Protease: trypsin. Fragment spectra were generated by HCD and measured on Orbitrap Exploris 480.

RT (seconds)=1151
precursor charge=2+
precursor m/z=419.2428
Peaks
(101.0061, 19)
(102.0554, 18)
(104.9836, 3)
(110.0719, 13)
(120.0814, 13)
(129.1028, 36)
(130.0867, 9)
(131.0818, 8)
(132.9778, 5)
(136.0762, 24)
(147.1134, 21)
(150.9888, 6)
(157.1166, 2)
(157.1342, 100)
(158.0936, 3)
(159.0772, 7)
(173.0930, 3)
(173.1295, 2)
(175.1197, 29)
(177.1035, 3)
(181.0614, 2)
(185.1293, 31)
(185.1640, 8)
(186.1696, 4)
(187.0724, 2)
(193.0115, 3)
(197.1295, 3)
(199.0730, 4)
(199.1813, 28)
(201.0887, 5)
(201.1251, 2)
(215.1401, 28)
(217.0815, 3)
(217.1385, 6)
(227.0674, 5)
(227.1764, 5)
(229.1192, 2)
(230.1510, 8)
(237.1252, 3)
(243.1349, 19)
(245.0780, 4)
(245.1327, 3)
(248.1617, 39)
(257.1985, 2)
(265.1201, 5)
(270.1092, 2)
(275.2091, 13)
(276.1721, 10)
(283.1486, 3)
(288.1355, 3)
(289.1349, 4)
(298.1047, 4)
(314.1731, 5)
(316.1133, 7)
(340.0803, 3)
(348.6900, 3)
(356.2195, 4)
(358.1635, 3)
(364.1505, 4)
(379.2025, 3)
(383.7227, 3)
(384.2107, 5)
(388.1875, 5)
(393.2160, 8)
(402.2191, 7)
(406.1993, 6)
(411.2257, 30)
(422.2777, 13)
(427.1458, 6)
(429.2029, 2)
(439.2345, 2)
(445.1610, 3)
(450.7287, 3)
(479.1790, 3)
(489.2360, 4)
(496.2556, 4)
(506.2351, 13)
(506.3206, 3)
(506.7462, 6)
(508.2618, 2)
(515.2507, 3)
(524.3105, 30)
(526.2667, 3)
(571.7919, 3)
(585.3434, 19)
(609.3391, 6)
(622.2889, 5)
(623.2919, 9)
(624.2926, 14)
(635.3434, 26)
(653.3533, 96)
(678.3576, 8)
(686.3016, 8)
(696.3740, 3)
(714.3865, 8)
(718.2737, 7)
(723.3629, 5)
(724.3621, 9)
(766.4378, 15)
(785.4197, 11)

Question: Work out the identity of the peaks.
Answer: 147.1134: y1 +K; 248.1617: y2 +T; 411.2257: y3 +Y; 524.3105: y4 +L; 653.3533: y5 +E; 766.4378: y6 +L; 383.7227: y6²⁺; 185.1293: b2 +AL; 314.1731: b3 +E; 129.1028: y1-H2O; 130.0867: y1-NH3; 230.1510: y2-H2O; 393.2160: y3-H2O; 635.3434: y5-H2O; 157.1342: a2; 215.1401: internal LE-CO; 237.1252: internal YT-CO; 243.1349: internal LE; 265.1201: internal YT; 388.1875: internal ELY-H2O; 406.1993: internal ELY; 102.0554: immonium E; 136.0762: immonium Y

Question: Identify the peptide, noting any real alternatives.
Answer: ALELYTK
Confidence: 99%
Other candidates: -
Looks chimeric with: IIEDAEYFKK [z=3] - 227.1764: b2; 275.2091: y2; 356.2195: b3; 422.2777: y3; 585.3434: y4; 714.3865: y5; 785.4197: y6